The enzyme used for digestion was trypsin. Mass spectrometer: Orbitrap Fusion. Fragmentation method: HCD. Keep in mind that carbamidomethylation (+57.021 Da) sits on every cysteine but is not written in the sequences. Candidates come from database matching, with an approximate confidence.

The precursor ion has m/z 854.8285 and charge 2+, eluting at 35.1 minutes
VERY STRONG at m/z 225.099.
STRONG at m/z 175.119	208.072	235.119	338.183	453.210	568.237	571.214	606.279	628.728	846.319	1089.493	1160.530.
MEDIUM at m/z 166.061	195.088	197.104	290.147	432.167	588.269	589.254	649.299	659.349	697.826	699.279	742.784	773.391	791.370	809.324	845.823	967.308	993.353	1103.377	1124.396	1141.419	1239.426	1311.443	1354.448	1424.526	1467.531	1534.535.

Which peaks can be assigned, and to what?
* 175.119 = y1
* 197.104 = a2
* 225.099 = b2
* 290.147 = y2
* 338.183 = b3
* 432.167 = int DCR
* 453.210 = b4
* 568.237 = b5
* 571.214 = y8^2+
* 588.269 = y4-H2O
* 589.254 = y4-NH3
* 606.279 = y4
* 628.728 = y9^2+
* 699.279 = b6
* 742.784 = y11^2+
* 845.823 = p-H2O^2+
* 846.319 = p-NH3^2+
* 993.353 = y7-NH3
* 1103.377 = b9
* 1124.396 = y8-NH3
* 1141.419 = y8
* 1239.426 = y9-NH3
* 1354.448 = y10-NH3
* 1467.531 = y11-NH3
* 1534.535 = b12

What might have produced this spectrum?
SHLDDMCEDCRDR
ID confidence: very high

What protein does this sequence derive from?
Histidine--tRNA ligase (hisS, Q8RGJ5), residues 186 to 198.